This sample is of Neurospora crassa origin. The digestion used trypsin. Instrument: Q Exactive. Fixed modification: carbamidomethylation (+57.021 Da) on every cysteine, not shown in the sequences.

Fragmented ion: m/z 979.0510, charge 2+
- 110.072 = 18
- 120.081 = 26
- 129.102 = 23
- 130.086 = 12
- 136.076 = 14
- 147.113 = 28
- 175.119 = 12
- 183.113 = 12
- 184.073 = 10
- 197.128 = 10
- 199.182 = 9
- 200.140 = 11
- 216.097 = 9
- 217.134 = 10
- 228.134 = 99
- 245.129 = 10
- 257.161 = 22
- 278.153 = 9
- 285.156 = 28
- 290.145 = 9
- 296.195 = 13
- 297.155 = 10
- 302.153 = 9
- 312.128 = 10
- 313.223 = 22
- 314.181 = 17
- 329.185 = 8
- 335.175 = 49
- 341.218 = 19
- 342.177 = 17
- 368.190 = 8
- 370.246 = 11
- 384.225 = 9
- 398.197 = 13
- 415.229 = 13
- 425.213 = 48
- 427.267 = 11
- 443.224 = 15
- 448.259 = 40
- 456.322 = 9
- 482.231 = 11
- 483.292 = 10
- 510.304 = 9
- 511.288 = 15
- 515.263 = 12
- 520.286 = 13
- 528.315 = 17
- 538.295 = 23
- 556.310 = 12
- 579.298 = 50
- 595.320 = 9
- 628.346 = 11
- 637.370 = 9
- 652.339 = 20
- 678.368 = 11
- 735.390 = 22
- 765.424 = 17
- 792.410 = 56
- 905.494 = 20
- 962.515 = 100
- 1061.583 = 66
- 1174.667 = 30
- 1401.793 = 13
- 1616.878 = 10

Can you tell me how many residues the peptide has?
22 residues long.

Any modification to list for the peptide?
Negative.

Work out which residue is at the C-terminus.
The residue is lysine (K).

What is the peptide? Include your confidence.
GGLIGGTGGLIVGLGGVMLGMK
Confidence: confident, 99%

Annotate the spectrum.
962.515 (y10), 228.134 (b3), 1061.583 (y11), 792.410 (y8), 579.298 (y5), 335.175 (y3), 448.259 (y4), 1174.667 (y12), 147.113 (y1), 285.156 (internal-GLGG), 129.102 (y1-H2O), 538.295 (b7-H2O), 313.223 (a4), 735.390 (y7), 652.339 (b9-H2O), 905.494 (y9), 341.218 (b4), 765.424 (b10-H2O), 528.315 (a7), 1401.793 (y15), 130.086 (y1-NH3), 556.310 (b7), 678.368 (y6), 200.140 (a3), 1616.878 (y18), 216.097 (internal-GGT), 302.153 (internal-MLG), 278.153 (y2), 595.320 (b8-H2O)

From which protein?
Mitochondrial hypoxia responsive domain-containing protein (NCU02623, Q7SFZ7), residues 19 to 40.

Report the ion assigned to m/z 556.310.
m/z: 556.310 | Ion: b7 | Description: the first 7 residues (GGLIGGT), charge 1+

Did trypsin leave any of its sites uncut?
Count: 0.

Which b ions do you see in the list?
b3, b4 and b7.